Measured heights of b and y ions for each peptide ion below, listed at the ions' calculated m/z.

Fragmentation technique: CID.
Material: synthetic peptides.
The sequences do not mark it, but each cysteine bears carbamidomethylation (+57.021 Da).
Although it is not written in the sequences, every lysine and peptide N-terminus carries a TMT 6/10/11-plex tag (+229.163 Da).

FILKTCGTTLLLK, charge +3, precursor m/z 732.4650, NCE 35
376.276 / 36 y1
377.239 / 24 b1
480.836 / 24 b4^2
489.360 / 52 y2
490.323 / 48 b2
531.360 / 8 b5^2
602.444 / 48 y3
603.407 / 24 b3
611.375 / 24 b6^2
618.365 / 4 y9^2
639.886 / 12 b7^2
690.410 / 36 b8^2
715.528 / 28 y4
740.934 / 24 b9^2
796.994 / 24 y10^2
797.476 / 84 b10^2
816.576 / 16 y5
853.536 / 100 y11^2
854.018 / 36 b11^2
910.078 / 44 y12^2
917.623 / 44 y6
960.665 / 8 b4
974.645 / 24 y7
1134.675 / 8 y8
1235.723 / 8 y9

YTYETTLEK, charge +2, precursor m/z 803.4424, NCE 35
376.276 / 78 y1
393.234 / 57 b1
494.281 / 43 b2
505.318 / 58 y2
618.402 / 40 y3
657.345 / 35 b3
719.450 / 54 y4
786.387 / 92 b4
820.498 / 86 y5
887.435 / 36 b5
949.540 / 54 y6
988.482 / 35 b6
1101.567 / 29 b7
1112.604 / 63 y7
1213.651 / 100 y8
1230.609 / 69 b8

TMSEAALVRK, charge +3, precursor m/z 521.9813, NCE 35
188.642 / 3 y1^2
266.692 / 1 y2^2
316.226 / 3 y3^2
331.218 / 7 b1
372.768 / 3 y4^2
376.276 / 42 y1
408.287 / 2 y5^2
443.805 / 100 y6^2
462.258 / 6 b2
508.327 / 11 y7^2
532.377 / 3 y2
549.290 / 5 b3
551.843 / 21 y8^2
594.834 / 24 b9^2
617.363 / 28 y9^2
631.445 / 2 y3
678.333 / 45 b4
744.529 / 1 y4
749.370 / 18 b5
815.566 / 1 y5
820.407 / 34 b6
886.604 / 2 y6
933.491 / 11 b7
1032.560 / 3 b8

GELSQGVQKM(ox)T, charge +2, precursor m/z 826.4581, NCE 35
287.192 / 3 b1
416.234 / 29 b2
529.318 / 21 b3
616.350 / 18 b4
624.359 / 8 y3
693.411 / 100 b9^2
744.409 / 50 b5
752.417 / 20 y4
766.929 / 44 b10^2
801.430 / 14 b6
851.486 / 3 y5
900.499 / 30 b7
908.507 / 19 y6
1028.557 / 24 b8
1036.566 / 7 y7
1123.598 / 18 y8
1236.682 / 12 y9
1365.724 / 2 y10
1385.815 / 1 b9